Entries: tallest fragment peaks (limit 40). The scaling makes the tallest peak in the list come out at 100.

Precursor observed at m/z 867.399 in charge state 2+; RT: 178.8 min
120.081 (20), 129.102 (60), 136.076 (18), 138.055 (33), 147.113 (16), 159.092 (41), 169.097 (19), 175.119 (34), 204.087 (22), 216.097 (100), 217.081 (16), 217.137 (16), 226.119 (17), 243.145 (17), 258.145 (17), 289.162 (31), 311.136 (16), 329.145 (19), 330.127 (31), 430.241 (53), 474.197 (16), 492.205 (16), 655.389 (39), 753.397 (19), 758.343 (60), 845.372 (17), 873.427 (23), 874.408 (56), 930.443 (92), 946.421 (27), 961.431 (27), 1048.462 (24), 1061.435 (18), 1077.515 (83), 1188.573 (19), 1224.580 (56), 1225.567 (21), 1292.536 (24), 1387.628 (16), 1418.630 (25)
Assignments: 175.119 y1; 430.241 y4; 655.389 y6; 873.427 y8; 930.443 y9; 1077.515 y10; 1224.580 y11; 329.145 b4-H2O; 492.205 b5-H2O; 120.081 immonium F; 136.076 immonium Y
Likeliest peptide: TGTSYFFGGC(cm)PKPASR
Reliability: 99%
Runners-up: n/a
Modified residues: carboxymethylation on C10; Molecular formula: C77H112N20O24S; Intensity explained: 36%; Backbone bonds with an ion: 7 of 15; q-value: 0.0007; Neutral mass: 1732.783 Da; Order not fixed by the main ion series: T1-Y5, G9-C10, P11-K12, P13-S15

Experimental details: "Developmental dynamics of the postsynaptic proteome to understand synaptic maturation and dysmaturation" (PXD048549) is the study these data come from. Organisms in this study: Callithrix jacchus and Mus musculus. Sample details: health: normal; time: adult; extract: postsynaptic density fraction. The protein sample was treated with trypsin for digestion. Instrument: Q Exactive HF-X, HCD.